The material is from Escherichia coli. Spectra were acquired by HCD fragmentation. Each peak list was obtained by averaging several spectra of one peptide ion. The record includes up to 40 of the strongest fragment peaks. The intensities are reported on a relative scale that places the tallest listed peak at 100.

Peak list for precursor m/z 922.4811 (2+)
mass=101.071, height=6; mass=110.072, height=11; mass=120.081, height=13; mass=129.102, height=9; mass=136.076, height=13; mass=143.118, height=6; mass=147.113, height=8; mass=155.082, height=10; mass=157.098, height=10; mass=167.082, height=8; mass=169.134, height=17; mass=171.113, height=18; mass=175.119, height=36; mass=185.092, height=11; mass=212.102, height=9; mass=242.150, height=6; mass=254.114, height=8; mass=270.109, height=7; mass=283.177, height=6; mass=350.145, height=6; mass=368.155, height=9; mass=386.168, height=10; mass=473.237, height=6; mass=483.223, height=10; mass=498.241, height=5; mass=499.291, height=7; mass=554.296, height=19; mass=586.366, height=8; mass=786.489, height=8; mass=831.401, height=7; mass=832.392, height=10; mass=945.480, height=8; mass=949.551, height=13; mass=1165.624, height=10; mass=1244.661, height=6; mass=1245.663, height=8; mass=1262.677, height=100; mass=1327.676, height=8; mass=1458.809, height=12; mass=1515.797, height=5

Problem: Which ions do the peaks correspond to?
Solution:
y1: 175.119
y5: 586.366
y7: 786.489
y8: 949.551
y10: 1165.624
y11: 1262.677
y13: 1458.809
y14: 1515.797
b2: 185.092
b5: 386.168
b6: 483.223
y11-H2O: 1244.661
y11-NH3: 1245.663
b2-H2O: 167.082
b3-H2O: 254.114
b5-H2O: 368.155
a2: 157.098
internal LG-CO: 143.118
internal GP: 155.082
internal LG: 171.113
internal GGP: 212.102
internal QI: 242.150
imm. Q: 101.071
imm. Y: 136.076

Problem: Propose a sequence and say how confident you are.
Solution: PSSGGPVPSEYSLGQIIR [very strong, 99%]

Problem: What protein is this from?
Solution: Glycolate permease GlcA (glcA, Q46839), residues 292 to 309.